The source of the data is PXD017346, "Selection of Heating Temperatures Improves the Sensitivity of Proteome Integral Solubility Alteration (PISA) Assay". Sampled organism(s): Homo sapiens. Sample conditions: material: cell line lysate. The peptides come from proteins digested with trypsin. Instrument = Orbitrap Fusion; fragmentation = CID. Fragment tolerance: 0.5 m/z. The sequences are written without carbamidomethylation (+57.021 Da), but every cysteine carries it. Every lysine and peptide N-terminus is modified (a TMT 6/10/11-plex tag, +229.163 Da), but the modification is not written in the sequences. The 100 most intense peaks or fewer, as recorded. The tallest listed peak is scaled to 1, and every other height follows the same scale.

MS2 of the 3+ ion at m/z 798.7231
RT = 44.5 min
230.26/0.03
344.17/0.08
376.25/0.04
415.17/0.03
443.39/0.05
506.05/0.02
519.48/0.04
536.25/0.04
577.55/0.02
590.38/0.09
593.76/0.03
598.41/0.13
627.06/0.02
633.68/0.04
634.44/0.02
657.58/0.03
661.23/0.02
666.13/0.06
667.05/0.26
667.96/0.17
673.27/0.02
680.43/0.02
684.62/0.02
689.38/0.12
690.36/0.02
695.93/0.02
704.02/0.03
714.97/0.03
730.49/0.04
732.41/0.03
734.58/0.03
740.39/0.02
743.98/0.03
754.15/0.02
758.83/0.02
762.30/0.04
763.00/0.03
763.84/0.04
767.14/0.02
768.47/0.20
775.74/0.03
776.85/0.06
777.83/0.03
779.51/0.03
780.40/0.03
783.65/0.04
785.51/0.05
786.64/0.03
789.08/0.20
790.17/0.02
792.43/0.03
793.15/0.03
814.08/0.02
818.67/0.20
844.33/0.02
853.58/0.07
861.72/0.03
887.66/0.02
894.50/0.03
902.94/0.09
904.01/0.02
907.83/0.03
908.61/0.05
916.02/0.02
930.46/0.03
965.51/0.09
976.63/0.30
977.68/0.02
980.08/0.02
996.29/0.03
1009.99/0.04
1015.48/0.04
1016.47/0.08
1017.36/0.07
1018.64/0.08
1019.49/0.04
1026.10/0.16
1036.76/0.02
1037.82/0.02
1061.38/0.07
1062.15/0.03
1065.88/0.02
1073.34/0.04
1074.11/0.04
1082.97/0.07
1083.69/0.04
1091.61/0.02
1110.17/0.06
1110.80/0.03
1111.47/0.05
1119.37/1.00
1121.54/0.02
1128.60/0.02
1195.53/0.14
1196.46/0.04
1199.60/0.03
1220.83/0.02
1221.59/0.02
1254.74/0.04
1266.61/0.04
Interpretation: no peptide assigned
Neutral mass: 2393.147 Da